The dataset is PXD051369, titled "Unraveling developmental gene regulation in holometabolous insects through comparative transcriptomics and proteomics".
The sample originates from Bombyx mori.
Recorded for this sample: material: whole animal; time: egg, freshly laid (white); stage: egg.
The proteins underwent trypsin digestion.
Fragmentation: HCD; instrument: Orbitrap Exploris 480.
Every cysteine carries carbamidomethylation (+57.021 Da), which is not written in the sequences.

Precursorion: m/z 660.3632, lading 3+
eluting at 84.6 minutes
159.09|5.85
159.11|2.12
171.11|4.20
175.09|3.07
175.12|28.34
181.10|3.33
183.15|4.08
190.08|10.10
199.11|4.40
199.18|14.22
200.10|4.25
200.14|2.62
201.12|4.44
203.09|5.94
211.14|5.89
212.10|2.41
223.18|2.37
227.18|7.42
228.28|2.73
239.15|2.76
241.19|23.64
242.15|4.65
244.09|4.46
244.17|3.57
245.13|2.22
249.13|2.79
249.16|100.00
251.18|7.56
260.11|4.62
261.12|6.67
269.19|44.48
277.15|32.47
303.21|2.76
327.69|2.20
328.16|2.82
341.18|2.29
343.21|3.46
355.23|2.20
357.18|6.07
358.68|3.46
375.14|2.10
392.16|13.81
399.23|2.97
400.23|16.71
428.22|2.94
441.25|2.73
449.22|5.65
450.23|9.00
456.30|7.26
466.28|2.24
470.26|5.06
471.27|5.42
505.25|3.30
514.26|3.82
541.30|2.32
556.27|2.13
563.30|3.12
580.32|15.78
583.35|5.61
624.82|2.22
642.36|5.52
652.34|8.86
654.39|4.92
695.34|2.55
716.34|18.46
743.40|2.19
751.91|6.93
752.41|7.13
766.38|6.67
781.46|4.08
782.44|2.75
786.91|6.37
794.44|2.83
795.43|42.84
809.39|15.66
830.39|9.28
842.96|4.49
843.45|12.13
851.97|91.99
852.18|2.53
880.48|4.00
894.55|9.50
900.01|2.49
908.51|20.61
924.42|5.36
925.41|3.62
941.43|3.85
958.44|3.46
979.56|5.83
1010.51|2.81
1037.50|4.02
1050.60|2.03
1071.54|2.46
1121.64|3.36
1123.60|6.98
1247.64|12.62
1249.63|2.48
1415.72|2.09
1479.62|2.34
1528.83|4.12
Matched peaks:
175.12,y1
303.21,y2
466.28,y3
580.32,y4
695.34,y5
809.39,y6
924.42,y7
1037.50,y8
1247.64,y10
751.91,y12++
795.43,y13++
851.97,y14++
908.51,y15++
277.15,b2
786.91,y13-NH3++
842.96,y14-H2O++
843.45,y14-NH3++
249.16,a2
183.15,int PL-CO
201.12,int LS
211.14,int PL
343.21,int SVR
456.30,int LSVR
752.41,y12++ 13C
Plausible peptides:
1. YLLSVRPLLDNDNYKR	99%
PTMs: none
Molecular formula: C89H143N25O26
Calculated monoisotopic mass: 1978.0636 Da
Precursor error: +2.1 ppm
Protein's organism: Bombyx mori
Neutral mass: 1978.068 Da
Probable second peptide in the scan: ILQDIAQQLQNPNNM(ox)PK (3+), giving b2 227.18, y2 244.17, b3 355.23, b4 470.26, y4 505.25, b5 583.35, b6 654.39, y6 716.34, b7 782.44, y7 830.39, y8 958.44